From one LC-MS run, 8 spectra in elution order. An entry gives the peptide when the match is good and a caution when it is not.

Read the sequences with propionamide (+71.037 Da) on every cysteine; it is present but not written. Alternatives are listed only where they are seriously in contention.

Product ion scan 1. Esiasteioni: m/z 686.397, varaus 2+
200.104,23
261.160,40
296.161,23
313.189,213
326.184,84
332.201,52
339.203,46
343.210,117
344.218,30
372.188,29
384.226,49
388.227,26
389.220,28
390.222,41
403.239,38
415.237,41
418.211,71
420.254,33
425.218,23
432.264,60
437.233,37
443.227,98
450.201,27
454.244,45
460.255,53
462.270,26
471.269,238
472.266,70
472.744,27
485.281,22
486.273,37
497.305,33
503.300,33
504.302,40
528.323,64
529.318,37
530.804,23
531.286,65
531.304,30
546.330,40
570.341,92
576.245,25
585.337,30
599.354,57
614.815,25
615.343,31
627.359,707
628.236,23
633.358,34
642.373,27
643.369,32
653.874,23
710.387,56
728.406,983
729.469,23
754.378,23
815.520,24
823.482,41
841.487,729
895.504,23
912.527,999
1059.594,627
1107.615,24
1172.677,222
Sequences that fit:
1. AQLFALTGVQPAR (99%)
Theoretical neutral mass: 1370.7670 Da; Explained intensity: 80%; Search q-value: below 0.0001
Labelled peaks:
200.104,23 "b2"
261.160,40 "internal LF"
296.161,23 "b3-NH3"
313.189,213 "b3"
326.184,84 "y3-NH3"
332.201,52 "n/a"
339.203,46 "n/a"
343.210,117 "y3"
344.218,30 "n/a"
372.188,29 "n/a"
384.226,49 "n/a"
388.227,26 "n/a"
389.220,28 "internal QLF"
390.222,41 "n/a"
403.239,38 "n/a"
415.237,41 "n/a"
418.211,71 "n/a"
420.254,33 "n/a"
425.218,23 "n/a"
432.264,60 "a4"
437.233,37 "n/a"
443.227,98 "b4-NH3"
450.201,27 "n/a"
454.244,45 "y4-NH3"
460.255,53 "b4"
462.270,26 "n/a"
471.269,238 "y4"
472.266,70 "n/a"
472.744,27 "n/a"
485.281,22 "n/a"
486.273,37 "n/a"
497.305,33 "n/a"
503.300,33 "a5"
504.302,40 "n/a"
528.323,64 "n/a"
529.318,37 "n/a"
530.804,23 "n/a"
531.286,65 "b5"
531.304,30 "n/a"
546.330,40 "n/a"
570.341,92 "y5"
576.245,25 "n/a"
585.337,30 "n/a"
599.354,57 "n/a"
614.815,25 "n/a"
615.343,31 "n/a"
627.359,707 "y6"
628.236,23 "n/a"
633.358,34 "n/a"
642.373,27 "n/a"
643.369,32 "n/a"
653.874,23 "n/a"
710.387,56 "y7-H2O"
728.406,983 "y7"
729.469,23 "n/a"
754.378,23 "n/a"
815.520,24 "n/a"
823.482,41 "y8-H2O"
841.487,729 "y8"
895.504,23 "y9-NH3"
912.527,999 "y9"
1059.594,627 "y10"
1107.615,24 "n/a"
1172.677,222 "y11"

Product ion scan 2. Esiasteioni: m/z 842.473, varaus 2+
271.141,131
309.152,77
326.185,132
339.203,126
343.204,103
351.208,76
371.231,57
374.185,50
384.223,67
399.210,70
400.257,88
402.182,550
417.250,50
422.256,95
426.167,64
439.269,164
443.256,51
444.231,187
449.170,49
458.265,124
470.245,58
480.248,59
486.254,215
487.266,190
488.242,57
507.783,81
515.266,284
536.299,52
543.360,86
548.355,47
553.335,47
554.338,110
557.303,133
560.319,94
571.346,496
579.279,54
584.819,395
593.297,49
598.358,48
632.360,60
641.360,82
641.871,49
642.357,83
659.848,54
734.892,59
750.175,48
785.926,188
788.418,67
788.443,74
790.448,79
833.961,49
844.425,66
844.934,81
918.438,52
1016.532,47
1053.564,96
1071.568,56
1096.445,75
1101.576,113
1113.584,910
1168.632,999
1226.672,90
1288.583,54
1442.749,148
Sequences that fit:
1. IKESLPIDIDQLSGR (99%)
Theoretical neutral mass: 1682.9203 Da; Explained intensity: 29%; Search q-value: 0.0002
Labelled peaks:
271.141,131 "n/a"
309.152,77 "n/a"
326.185,132 "n/a"
339.203,126 "n/a"
343.204,103 "n/a"
351.208,76 "n/a"
371.231,57 "b3"
374.185,50 "n/a"
384.223,67 "n/a"
399.210,70 "n/a"
400.257,88 "n/a"
402.182,550 "n/a"
417.250,50 "n/a"
422.256,95 "n/a"
426.167,64 "n/a"
439.269,164 "n/a"
443.256,51 "n/a"
444.231,187 "n/a"
449.170,49 "n/a"
458.265,124 "b4"
470.245,58 "n/a"
480.248,59 "n/a"
486.254,215 "n/a"
487.266,190 "n/a"
488.242,57 "n/a"
507.783,81 "n/a"
515.266,284 "n/a"
536.299,52 "n/a"
543.360,86 "n/a"
548.355,47 "n/a"
553.335,47 "b5-H2O"
554.338,110 "n/a"
557.303,133 "y10++"
560.319,94 "y5"
571.346,496 "b5"
579.279,54 "n/a"
584.819,395 "n/a"
593.297,49 "n/a"
598.358,48 "n/a"
632.360,60 "n/a"
641.360,82 "n/a"
641.871,49 "n/a"
642.357,83 "n/a"
659.848,54 "n/a"
734.892,59 "n/a"
750.175,48 "n/a"
785.926,188 "y14++"
788.418,67 "y7"
788.443,74 "n/a"
790.448,79 "n/a"
833.961,49 "precursor-NH3++"
844.425,66 "n/a"
844.934,81 "n/a"
918.438,52 "n/a"
1016.532,47 "y9"
1053.564,96 "n/a"
1071.568,56 "n/a"
1096.445,75 "n/a"
1101.576,113 "n/a"
1113.584,910 "y10"
1168.632,999 "n/a"
1226.672,90 "y11"
1288.583,54 "n/a"
1442.749,148 "y13"
Probably mixed in: GAAAMIPGPQTVATEIR (2+), giving b4 271.14, b5 402.18, b6 515.27, y11 1168.63

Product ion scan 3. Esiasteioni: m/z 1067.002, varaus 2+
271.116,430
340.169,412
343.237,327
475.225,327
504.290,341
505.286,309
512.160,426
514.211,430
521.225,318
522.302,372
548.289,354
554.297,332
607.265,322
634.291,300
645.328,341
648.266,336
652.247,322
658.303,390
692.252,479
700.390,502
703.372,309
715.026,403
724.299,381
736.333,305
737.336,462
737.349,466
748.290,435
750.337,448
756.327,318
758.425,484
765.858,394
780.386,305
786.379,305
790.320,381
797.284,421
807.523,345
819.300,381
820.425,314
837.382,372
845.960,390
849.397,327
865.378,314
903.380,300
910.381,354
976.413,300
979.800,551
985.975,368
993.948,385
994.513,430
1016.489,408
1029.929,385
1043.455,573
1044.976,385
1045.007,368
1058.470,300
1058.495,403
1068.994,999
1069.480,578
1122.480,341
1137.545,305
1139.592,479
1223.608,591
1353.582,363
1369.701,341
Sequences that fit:
1. CYCADVIYPM(+15.99)AVVATAER (60%)
2. something else (40%)
Labelled peaks:
271.116,430 "n/a"
340.169,412 "n/a"
343.237,327 "n/a"
475.225,327 "n/a"
504.290,341 "n/a"
505.286,309 "n/a"
512.160,426 "b3"
514.211,430 "n/a"
521.225,318 "n/a"
522.302,372 "n/a"
548.289,354 "n/a"
554.297,332 "n/a"
607.265,322 "n/a"
634.291,300 "n/a"
645.328,341 "n/a"
648.266,336 "n/a"
652.247,322 "n/a"
658.303,390 "n/a"
692.252,479 "n/a"
700.390,502 "n/a"
703.372,309 "n/a"
715.026,403 "n/a"
724.299,381 "n/a"
736.333,305 "n/a"
737.336,462 "n/a"
737.349,466 "n/a"
748.290,435 "n/a"
750.337,448 "n/a"
756.327,318 "n/a"
758.425,484 "n/a"
765.858,394 "n/a"
780.386,305 "n/a"
786.379,305 "n/a"
790.320,381 "n/a"
797.284,421 "b6"
807.523,345 "n/a"
819.300,381 "n/a"
820.425,314 "n/a"
837.382,372 "n/a"
845.960,390 "n/a"
849.397,327 "n/a"
865.378,314 "n/a"
903.380,300 "n/a"
910.381,354 "b7"
976.413,300 "n/a"
979.800,551 "n/a"
985.975,368 "n/a"
993.948,385 "n/a"
994.513,430 "n/a"
1016.489,408 "n/a"
1029.929,385 "n/a"
1043.455,573 "n/a"
1044.976,385 "n/a"
1045.007,368 "n/a"
1058.470,300 "precursor-NH3++"
1058.495,403 "n/a"
1068.994,999 "n/a"
1069.480,578 "n/a"
1122.480,341 "n/a"
1137.545,305 "n/a"
1139.592,479 "n/a"
1223.608,591 "y11"
1353.582,363 "n/a"
1369.701,341 "n/a"

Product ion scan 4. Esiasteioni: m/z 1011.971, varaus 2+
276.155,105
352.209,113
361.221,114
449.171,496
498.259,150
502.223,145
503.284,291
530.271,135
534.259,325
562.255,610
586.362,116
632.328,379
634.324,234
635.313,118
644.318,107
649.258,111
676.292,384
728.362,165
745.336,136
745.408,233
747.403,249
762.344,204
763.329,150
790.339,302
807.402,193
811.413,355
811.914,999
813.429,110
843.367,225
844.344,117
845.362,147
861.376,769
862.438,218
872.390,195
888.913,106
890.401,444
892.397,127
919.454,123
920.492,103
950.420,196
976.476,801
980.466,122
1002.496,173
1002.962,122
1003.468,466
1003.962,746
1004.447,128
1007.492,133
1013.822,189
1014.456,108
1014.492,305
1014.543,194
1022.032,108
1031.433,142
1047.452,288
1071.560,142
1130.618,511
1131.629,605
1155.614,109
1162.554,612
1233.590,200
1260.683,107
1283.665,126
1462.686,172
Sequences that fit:
1. M(+15.99)VSDINNAWGCLEQVEK (99%)
Theoretical neutral mass: 2021.9187 Da; Explained intensity: 40%; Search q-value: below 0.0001
Labelled peaks:
276.155,105 "y2"
352.209,113 "n/a"
361.221,114 "n/a"
449.171,496 "b4"
498.259,150 "b5-CH4SO"
502.223,145 "n/a"
503.284,291 "y4"
530.271,135 "n/a"
534.259,325 "a5"
562.255,610 "b5"
586.362,116 "n/a"
632.328,379 "y5"
634.324,234 "n/a"
635.313,118 "n/a"
644.318,107 "n/a"
649.258,111 "n/a"
676.292,384 "b6"
728.362,165 "n/a"
745.336,136 "n/a"
745.408,233 "y6"
747.403,249 "n/a"
762.344,204 "n/a"
763.329,150 "n/a"
790.339,302 "b7"
807.402,193 "n/a"
811.413,355 "n/a"
811.914,999 "n/a"
813.429,110 "n/a"
843.367,225 "b8-H2O"
844.344,117 "b8-NH3"
845.362,147 "n/a"
861.376,769 "b8"
862.438,218 "n/a"
872.390,195 "n/a"
888.913,106 "y15++"
890.401,444 "n/a"
892.397,127 "n/a"
919.454,123 "y7"
920.492,103 "n/a"
950.420,196 "n/a"
976.476,801 "y8"
980.466,122 "n/a"
1002.496,173 "n/a"
1002.962,122 "precursor-H2O++"
1003.468,466 "n/a"
1003.962,746 "n/a"
1004.447,128 "n/a"
1007.492,133 "n/a"
1013.822,189 "n/a"
1014.456,108 "n/a"
1014.492,305 "n/a"
1014.543,194 "n/a"
1022.032,108 "n/a"
1031.433,142 "n/a"
1047.452,288 "b9"
1071.560,142 "n/a"
1130.618,511 "n/a"
1131.629,605 "n/a"
1155.614,109 "n/a"
1162.554,612 "y9"
1233.590,200 "y10"
1260.683,107 "n/a"
1283.665,126 "n/a"
1462.686,172 "n/a"
Probably mixed in: AGGSASAM(+15.99)LQPLLDNQVGFK (2+), giving b7 502.22, b8 649.26, b9 762.34, y7 807.40, b10 890.40, y10 1130.62

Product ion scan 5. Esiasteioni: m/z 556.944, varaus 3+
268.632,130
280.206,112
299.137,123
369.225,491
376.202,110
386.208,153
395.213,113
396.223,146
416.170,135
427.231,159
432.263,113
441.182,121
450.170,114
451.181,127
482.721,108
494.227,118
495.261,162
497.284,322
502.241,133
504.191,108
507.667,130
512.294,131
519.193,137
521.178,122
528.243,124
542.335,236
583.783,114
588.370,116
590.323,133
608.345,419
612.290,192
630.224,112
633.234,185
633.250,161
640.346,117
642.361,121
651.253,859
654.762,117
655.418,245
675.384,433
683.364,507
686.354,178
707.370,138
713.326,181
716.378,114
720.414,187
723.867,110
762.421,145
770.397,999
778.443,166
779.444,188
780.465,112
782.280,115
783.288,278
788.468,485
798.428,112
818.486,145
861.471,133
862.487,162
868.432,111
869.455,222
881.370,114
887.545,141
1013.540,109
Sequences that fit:
1. (-17.03)-QHSNSNMVIMLIGNK (90%)
Theoretical neutral mass: 1667.8123 Da; Explained intensity: 30%; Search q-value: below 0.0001
Labelled peaks:
268.632,130 "n/a"
280.206,112 "n/a"
299.137,123 "n/a"
369.225,491 "n/a"
376.202,110 "n/a"
386.208,153 "n/a"
395.213,113 "n/a"
396.223,146 "n/a"
416.170,135 "n/a"
427.231,159 "n/a"
432.263,113 "n/a"
441.182,121 "b8++"
450.170,114 "b4"
451.181,127 "n/a"
482.721,108 "n/a"
494.227,118 "n/a"
495.261,162 "n/a"
497.284,322 "n/a"
502.241,133 "n/a"
504.191,108 "n/a"
507.667,130 "n/a"
512.294,131 "n/a"
519.193,137 "b5-H2O"
521.178,122 "n/a"
528.243,124 "n/a"
542.335,236 "n/a"
583.783,114 "n/a"
588.370,116 "n/a"
590.323,133 "n/a"
608.345,419 "n/a"
612.290,192 "n/a"
630.224,112 "n/a"
633.234,185 "b6-H2O"
633.250,161 "n/a"
640.346,117 "n/a"
642.361,121 "n/a"
651.253,859 "b6"
654.762,117 "n/a"
655.418,245 "n/a"
675.384,433 "y6"
683.364,507 "n/a"
686.354,178 "n/a"
707.370,138 "n/a"
713.326,181 "n/a"
716.378,114 "n/a"
720.414,187 "n/a"
723.867,110 "n/a"
762.421,145 "n/a"
770.397,999 "y14-H2O++"
778.443,166 "n/a"
779.444,188 "n/a"
780.465,112 "n/a"
782.280,115 "b7"
783.288,278 "n/a"
788.468,485 "y7"
798.428,112 "n/a"
818.486,145 "n/a"
861.471,133 "n/a"
862.487,162 "n/a"
868.432,111 "n/a"
869.455,222 "n/a"
881.370,114 "b8"
887.545,141 "y8"
1013.540,109 "n/a"

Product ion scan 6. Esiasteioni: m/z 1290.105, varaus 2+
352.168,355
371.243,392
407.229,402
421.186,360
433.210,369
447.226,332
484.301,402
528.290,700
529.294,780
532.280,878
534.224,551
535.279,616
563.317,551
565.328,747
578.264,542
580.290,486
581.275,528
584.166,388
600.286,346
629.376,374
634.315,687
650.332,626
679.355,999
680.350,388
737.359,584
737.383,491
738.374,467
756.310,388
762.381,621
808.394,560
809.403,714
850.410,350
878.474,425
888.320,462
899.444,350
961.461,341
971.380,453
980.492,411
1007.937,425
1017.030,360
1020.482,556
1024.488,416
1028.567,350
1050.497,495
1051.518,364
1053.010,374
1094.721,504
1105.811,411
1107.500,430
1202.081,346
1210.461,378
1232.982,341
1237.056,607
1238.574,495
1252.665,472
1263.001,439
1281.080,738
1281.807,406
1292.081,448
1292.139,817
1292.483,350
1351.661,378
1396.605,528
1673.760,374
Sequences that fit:
1. (-17.03)-QLNIIQNAEAVHFFCNYEESR (60%)
2. something else (40%)
Labelled peaks:
352.168,355 "n/a"
371.243,392 "n/a"
407.229,402 "n/a"
421.186,360 "n/a"
433.210,369 "n/a"
447.226,332 "n/a"
484.301,402 "n/a"
528.290,700 "n/a"
529.294,780 "n/a"
532.280,878 "n/a"
534.224,551 "n/a"
535.279,616 "n/a"
563.317,551 "n/a"
565.328,747 "b5"
578.264,542 "n/a"
580.290,486 "n/a"
581.275,528 "n/a"
584.166,388 "n/a"
600.286,346 "n/a"
629.376,374 "n/a"
634.315,687 "n/a"
650.332,626 "n/a"
679.355,999 "n/a"
680.350,388 "n/a"
737.359,584 "n/a"
737.383,491 "n/a"
738.374,467 "n/a"
756.310,388 "n/a"
762.381,621 "n/a"
808.394,560 "n/a"
809.403,714 "n/a"
850.410,350 "n/a"
878.474,425 "b8"
888.320,462 "n/a"
899.444,350 "n/a"
961.461,341 "n/a"
971.380,453 "y7"
980.492,411 "n/a"
1007.937,425 "y16++"
1017.030,360 "n/a"
1020.482,556 "n/a"
1024.488,416 "n/a"
1028.567,350 "n/a"
1050.497,495 "n/a"
1051.518,364 "n/a"
1053.010,374 "n/a"
1094.721,504 "n/a"
1105.811,411 "n/a"
1107.500,430 "n/a"
1202.081,346 "n/a"
1210.461,378 "n/a"
1232.982,341 "n/a"
1237.056,607 "n/a"
1238.574,495 "n/a"
1252.665,472 "n/a"
1263.001,439 "n/a"
1281.080,738 "precursor-H2O++"
1281.807,406 "n/a"
1292.081,448 "n/a"
1292.139,817 "n/a"
1292.483,350 "n/a"
1351.661,378 "n/a"
1396.605,528 "n/a"
1673.760,374 "n/a"

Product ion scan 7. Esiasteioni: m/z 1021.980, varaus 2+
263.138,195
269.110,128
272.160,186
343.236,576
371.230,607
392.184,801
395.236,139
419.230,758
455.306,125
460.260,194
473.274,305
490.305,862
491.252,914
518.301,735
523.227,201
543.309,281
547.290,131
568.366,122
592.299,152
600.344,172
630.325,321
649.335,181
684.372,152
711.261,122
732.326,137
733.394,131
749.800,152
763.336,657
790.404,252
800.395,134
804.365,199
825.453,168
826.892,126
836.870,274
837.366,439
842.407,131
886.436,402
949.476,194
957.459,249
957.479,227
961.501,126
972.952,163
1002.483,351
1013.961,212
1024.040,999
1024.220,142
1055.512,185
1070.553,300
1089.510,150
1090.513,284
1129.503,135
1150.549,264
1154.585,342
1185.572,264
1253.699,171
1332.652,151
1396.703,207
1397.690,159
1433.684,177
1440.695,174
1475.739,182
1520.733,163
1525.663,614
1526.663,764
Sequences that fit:
1. YVEMSTFDIASDAFATFK (99%)
Theoretical neutral mass: 2041.9343 Da; Explained intensity: 17%; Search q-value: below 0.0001
Labelled peaks:
263.138,195 "b2"
269.110,128 "n/a"
272.160,186 "n/a"
343.236,576 "n/a"
371.230,607 "n/a"
392.184,801 "b3"
395.236,139 "y3"
419.230,758 "n/a"
455.306,125 "n/a"
460.260,194 "n/a"
473.274,305 "n/a"
490.305,862 "n/a"
491.252,914 "n/a"
518.301,735 "n/a"
523.227,201 "b4"
543.309,281 "n/a"
547.290,131 "n/a"
568.366,122 "n/a"
592.299,152 "n/a"
600.344,172 "n/a"
630.325,321 "n/a"
649.335,181 "n/a"
684.372,152 "y6"
711.261,122 "n/a"
732.326,137 "n/a"
733.394,131 "n/a"
749.800,152 "n/a"
763.336,657 "n/a"
790.404,252 "n/a"
800.395,134 "n/a"
804.365,199 "n/a"
825.453,168 "n/a"
826.892,126 "n/a"
836.870,274 "n/a"
837.366,439 "n/a"
842.407,131 "n/a"
886.436,402 "y8"
949.476,194 "n/a"
957.459,249 "y9"
957.479,227 "n/a"
961.501,126 "n/a"
972.952,163 "n/a"
1002.483,351 "n/a"
1013.961,212 "n/a"
1024.040,999 "n/a"
1024.220,142 "n/a"
1055.512,185 "n/a"
1070.553,300 "y10"
1089.510,150 "n/a"
1090.513,284 "n/a"
1129.503,135 "n/a"
1150.549,264 "n/a"
1154.585,342 "n/a"
1185.572,264 "y11"
1253.699,171 "n/a"
1332.652,151 "y12"
1396.703,207 "n/a"
1397.690,159 "n/a"
1433.684,177 "y13"
1440.695,174 "n/a"
1475.739,182 "n/a"
1520.733,163 "y14"
1525.663,614 "n/a"
1526.663,764 "n/a"

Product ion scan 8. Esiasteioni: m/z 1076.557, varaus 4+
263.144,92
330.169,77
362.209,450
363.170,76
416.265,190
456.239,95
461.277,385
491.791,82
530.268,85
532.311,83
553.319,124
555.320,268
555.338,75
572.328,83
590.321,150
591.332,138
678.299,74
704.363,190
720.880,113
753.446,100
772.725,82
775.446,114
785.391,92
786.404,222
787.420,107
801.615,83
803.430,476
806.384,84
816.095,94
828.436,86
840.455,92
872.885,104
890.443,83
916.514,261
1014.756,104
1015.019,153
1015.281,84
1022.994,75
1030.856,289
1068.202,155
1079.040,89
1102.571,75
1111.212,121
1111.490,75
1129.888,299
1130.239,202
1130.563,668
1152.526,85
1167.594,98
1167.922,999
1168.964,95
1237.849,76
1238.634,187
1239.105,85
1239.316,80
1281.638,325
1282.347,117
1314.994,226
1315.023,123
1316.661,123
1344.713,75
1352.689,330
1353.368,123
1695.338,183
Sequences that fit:
1. TFLVENVIGEIWSELEEGDKYVVVDSGGGTVDLTVHQIR (90%)
Theoretical neutral mass: 4302.1696 Da; Explained intensity: 36%; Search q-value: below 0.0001
Labelled peaks:
263.144,92 "n/a"
330.169,77 "internal SEL"
362.209,450 "b3"
363.170,76 "n/a"
416.265,190 "y3"
456.239,95 "n/a"
461.277,385 "b4"
491.791,82 "n/a"
530.268,85 "n/a"
532.311,83 "n/a"
553.319,124 "y4"
555.320,268 "n/a"
555.338,75 "n/a"
572.328,83 "n/a"
590.321,150 "b5"
591.332,138 "y10++"
678.299,74 "n/a"
704.363,190 "b6"
720.880,113 "n/a"
753.446,100 "y6"
772.725,82 "n/a"
775.446,114 "n/a"
785.391,92 "n/a"
786.404,222 "b7-NH3"
787.420,107 "n/a"
801.615,83 "n/a"
803.430,476 "b7"
806.384,84 "n/a"
816.095,94 "n/a"
828.436,86 "n/a"
840.455,92 "n/a"
872.885,104 "n/a"
890.443,83 "n/a"
916.514,261 "b8"
1014.756,104 "n/a"
1015.019,153 "n/a"
1015.281,84 "n/a"
1022.994,75 "n/a"
1030.856,289 "n/a"
1068.202,155 "n/a"
1079.040,89 "n/a"
1102.571,75 "b10"
1111.212,121 "n/a"
1111.490,75 "n/a"
1129.888,299 "y31+++"
1130.239,202 "n/a"
1130.563,668 "n/a"
1152.526,85 "n/a"
1167.594,98 "y32+++"
1167.922,999 "n/a"
1168.964,95 "n/a"
1237.849,76 "n/a"
1238.634,187 "y34+++"
1239.105,85 "n/a"
1239.316,80 "n/a"
1281.638,325 "y35+++"
1282.347,117 "n/a"
1314.994,226 "n/a"
1315.023,123 "n/a"
1316.661,123 "b23-H2O++"
1344.713,75 "n/a"
1352.689,330 "n/a"
1353.368,123 "n/a"
1695.338,183 "n/a"

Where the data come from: The sample was taken from Homo sapiens. Cortex homogenised, sarkosyl-insoluble fraction isolated by ultracentrifugation, FASP trypsin digestion with acrylamide alkylation, C18 desalting; nanoElute C18 90 min gradient on timsTOF Pro in DDA-PASEF mode. The proteins were cleaved with trypsin. Instrument used: timsTOF Pro.